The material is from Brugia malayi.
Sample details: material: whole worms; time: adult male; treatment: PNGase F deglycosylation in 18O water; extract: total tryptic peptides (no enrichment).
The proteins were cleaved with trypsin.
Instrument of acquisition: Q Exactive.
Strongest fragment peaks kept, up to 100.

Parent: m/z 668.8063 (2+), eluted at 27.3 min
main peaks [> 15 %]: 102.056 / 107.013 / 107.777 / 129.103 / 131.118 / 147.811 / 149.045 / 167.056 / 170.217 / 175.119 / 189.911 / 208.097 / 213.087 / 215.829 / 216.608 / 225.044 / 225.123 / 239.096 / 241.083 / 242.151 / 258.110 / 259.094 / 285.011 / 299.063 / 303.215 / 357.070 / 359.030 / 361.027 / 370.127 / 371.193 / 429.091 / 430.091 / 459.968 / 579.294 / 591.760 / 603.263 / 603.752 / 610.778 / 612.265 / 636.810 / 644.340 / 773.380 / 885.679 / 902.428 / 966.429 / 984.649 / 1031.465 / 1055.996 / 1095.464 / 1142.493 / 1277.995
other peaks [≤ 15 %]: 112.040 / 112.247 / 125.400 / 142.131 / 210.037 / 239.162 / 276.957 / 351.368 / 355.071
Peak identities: [(102.056, "immonium E"), (175.119, "y(1)"), (225.123, "b(2)-NH3"), (242.151, "b(2)"), (303.215, "y(2)"), (371.193, "b(3)"), (579.294, "y(4)"), (603.263, "y(9)-H2O(2+)"), (603.752, "y(9)-NH3(2+)"), (612.265, "y(9)(2+)"), (636.810, "p-CH4SO(2+)"), (644.340, "y(5)-CH4SO"), (773.380, "y(6)-CH4SO"), (902.428, "y(7)-CH4SO"), (966.429, "y(7)"), (1031.465, "y(8)-CH4SO"), (1095.464, "y(8)")]
First choice: IQEEEEEM[Oxidation]KR - 99%
Modified residues: oxidation on M8; Calculated mass: 1335.5976 Da; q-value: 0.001; Measured neutral mass: 1335.598 Da; Order taken from the database: E7-M8